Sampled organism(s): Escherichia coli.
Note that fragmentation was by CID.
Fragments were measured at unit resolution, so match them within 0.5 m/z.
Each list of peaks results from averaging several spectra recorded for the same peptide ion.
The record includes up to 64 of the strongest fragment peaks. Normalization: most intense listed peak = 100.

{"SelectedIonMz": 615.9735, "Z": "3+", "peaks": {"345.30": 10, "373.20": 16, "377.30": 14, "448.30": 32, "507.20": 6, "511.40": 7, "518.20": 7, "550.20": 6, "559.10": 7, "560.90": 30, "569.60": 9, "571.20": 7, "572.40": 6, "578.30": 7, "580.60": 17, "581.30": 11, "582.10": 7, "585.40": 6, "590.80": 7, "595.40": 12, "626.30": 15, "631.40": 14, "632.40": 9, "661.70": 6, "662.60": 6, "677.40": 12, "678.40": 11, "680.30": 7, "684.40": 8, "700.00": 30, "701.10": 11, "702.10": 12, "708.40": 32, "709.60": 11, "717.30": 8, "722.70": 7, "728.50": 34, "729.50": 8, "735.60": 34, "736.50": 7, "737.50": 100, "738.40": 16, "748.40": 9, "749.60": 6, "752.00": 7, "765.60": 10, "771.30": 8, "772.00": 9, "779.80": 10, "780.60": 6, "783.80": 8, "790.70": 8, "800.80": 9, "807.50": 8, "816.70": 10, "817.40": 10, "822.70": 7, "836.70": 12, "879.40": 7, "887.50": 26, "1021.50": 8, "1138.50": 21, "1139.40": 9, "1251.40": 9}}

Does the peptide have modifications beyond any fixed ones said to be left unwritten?
Yes, it is modified: oxidation on M8.

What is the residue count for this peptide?
The peptide is 17 residues long.

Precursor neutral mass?
1844.899 Da, from (m/z − 1.00728) × 3.

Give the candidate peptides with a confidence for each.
{"AMGIPSSM(ox)FTVIFAMAR": "very high"}

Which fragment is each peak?
- 737.50: y13 2+
- 735.60: b14 2+
- 728.50: y13-H2O 2+
- 708.40: y6
- 448.30: y4
- 700.00: b13 2+
- 560.90: b11-H2O 2+
- 1138.50: b11
- 373.20: b4
- 626.30: b7-H2O or b12 2+
- 377.30: y3
- 595.40: y5
- 836.70: b16 2+
- 709.60: y6 iso1
- 1139.40: b11 iso1
- 800.80: b15 2+
- 807.50: y7
- 1021.50: b10-H2O
- 578.30: y5-NH3
- 511.40: b10-H2O 2+
- 822.70: y15 2+

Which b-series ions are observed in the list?
b4, b11, b13, b14, b15 and b16.